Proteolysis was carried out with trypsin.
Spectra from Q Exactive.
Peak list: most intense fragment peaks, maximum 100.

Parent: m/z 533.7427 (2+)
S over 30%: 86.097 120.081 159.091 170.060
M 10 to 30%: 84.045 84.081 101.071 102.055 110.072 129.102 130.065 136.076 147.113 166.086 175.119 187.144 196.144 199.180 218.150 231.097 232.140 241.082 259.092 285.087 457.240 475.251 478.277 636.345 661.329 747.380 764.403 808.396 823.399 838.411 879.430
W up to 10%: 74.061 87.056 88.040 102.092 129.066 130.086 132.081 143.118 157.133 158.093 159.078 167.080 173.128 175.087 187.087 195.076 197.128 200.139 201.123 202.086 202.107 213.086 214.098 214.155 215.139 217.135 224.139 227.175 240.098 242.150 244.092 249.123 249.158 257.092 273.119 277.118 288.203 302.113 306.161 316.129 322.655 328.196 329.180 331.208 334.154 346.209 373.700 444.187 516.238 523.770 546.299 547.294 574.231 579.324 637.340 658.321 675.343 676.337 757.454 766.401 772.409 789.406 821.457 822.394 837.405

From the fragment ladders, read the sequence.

The precursor ion at m/z 533.7427 carries charge 2+, so its neutral mass is 1065.471 Da.

y series, read from the C-terminus, starting from water plus a proton (19.018):
y1 147.113: +128.095 = K
y2 218.150: +71.037 = A
y3 346.209: +128.059 = Q
y4 475.251: +129.042 = E
y5 661.329: +186.078 = W
y6 808.396: +147.067 = F
Between the last y ion and the whole peptide (MH+): 258.08 = possibly E + E

So far the sequence reads (258.08 Da)FWEQAK, with masses in place of the unread parts.

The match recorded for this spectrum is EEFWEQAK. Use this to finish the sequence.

- EE: calculated 258.085, observed 258.08
Calculated mass 1065.477 Da; observed 1065.471 Da.

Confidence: 0.90
Fragment ions: 120.081 -> imm F, 159.091 -> imm W, 84.045 -> imm E-H2O, 475.251 -> y4, 661.329 -> y5, 129.102 -> y1-H2O, 147.113 -> y1, 231.097 -> a2, 101.071 -> imm Q, 84.081 -> imm K-NH3, 102.055 -> a1, 457.240 -> y4-H2O, 241.082 -> b2-H2O, 808.396 -> y6, 218.150 -> y2, 259.092 -> b2, 130.086 -> y1-NH3, 329.180 -> y3-NH3, 346.209 -> y3, 328.196 -> y3-H2O, 200.139 -> y2-H2O, 201.123 -> y2-NH3, 322.655 -> y5-NH3++, 574.231 -> b4-H2O, 444.187 -> int. WEQ
Another precursor seems to contribute: WDQGTFVGR, 2+, precursor 533.26. Ions: 175.119 -> y1, 232.140 -> y2, 302.113 -> b2, 331.208 -> y3, 478.277 -> y4, 579.324 -> y5, 636.345 -> y6, 764.403 -> y7, 879.430 -> y8